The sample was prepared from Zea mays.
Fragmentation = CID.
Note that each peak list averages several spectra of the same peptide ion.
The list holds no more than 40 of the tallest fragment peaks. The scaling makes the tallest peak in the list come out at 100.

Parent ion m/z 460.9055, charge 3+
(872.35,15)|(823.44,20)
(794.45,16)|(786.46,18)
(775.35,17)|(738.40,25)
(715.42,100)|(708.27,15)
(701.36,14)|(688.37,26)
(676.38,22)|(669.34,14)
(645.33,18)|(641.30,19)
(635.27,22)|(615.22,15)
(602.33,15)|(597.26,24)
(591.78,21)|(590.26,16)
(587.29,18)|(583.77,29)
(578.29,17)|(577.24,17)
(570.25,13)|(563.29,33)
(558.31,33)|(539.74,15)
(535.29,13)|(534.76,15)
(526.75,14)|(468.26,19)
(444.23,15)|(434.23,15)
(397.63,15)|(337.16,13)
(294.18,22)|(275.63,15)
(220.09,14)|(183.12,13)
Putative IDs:
1) VVNNSEHHVAFK: very strong
Mods: none; Explained intensity: 16%; Residues the ladder does not order: N4-S5, H7-V9, F11-K12
Labelled peaks:
294.18 → y2
183.12 → y3^2+
738.40 → y6
434.23 → y7^2+
534.76 → y9^2+
591.78 → y10^2+
641.30 → y11^2+